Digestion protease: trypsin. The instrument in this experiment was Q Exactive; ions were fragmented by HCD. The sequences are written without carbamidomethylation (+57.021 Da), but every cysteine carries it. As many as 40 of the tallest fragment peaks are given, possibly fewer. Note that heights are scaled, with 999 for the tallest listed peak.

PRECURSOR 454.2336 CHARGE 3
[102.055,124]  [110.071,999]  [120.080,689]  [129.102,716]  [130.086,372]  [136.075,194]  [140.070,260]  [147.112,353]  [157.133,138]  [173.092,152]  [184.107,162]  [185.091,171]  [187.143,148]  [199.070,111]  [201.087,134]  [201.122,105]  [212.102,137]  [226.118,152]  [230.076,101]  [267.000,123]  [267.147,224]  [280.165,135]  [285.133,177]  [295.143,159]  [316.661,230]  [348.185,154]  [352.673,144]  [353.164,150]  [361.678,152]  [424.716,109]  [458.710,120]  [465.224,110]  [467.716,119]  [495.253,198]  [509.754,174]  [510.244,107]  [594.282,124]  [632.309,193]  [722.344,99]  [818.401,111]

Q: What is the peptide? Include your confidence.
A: QTLAESVHFSNK
Confidence in the match: near certain

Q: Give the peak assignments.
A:
| m/z | ion |
|---|---|
| 102.06 | imm E |
| 110.07 | imm H |
| 120.08 | imm F |
| 129.10 | y1-H2O |
| 130.09 | y1-NH3 |
| 147.11 | y1 |
| 173.09 | internal-AE-CO |
| 201.09 | internal-AE |
| 212.10 | b2-H2O |
| 285.13 | internal-HF |
| 316.66 | y5^2 |
| 348.19 | y3 |
| 424.72 | b8-H2O^2 |
| 465.22 | y8-H2O^2 |
| 495.25 | y4 |
| 509.75 | y9^2 |
| 632.31 | y5 |
| 818.40 | y7 |